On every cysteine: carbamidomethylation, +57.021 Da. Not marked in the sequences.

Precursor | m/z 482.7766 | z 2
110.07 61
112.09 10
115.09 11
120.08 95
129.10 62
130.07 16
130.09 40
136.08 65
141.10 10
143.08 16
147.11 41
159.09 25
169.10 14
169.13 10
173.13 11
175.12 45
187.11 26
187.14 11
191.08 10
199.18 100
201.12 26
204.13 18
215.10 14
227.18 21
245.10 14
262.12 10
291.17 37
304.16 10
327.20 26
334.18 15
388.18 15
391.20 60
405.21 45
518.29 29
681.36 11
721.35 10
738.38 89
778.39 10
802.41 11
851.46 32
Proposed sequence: ILGYINSGK
Probability correct: 99%
Not ruled out: -
Modified residues: none; Monoisotopic mass: 963.5389 Da; Explained intensity: 61%; Cleavages seen: 8 of 8; Source protein: aldehyde dehydrogenase (NAD(+)) (ALDH2, A0A5F9DBD2); Location: 374-382
Interpreted peaks: 199.18 = a2, 738.38 = y7, 136.08 = imm. Y, 129.10 = y1-H2O, 391.20 = int(YIN), 405.21 = y4, 147.11 = y1, 130.09 = y1-NH3, 291.17 = y3, 851.46 = y8, 518.29 = y5, 187.11 = y2-NH3, 227.18 = b2, 204.13 = y2, 388.18 = y4-NH3, 334.18 = int(LGY), 681.36 = y6, 721.35 = y7-NH3

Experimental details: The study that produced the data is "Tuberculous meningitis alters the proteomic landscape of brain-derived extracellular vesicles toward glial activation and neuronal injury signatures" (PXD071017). The sample is from Oryctolagus cuniculus. Experimental condition: material: brain-derived extracellular vesicles. The sample was digested using trypsin. Instrument for these spectra: Orbitrap Exploris 240.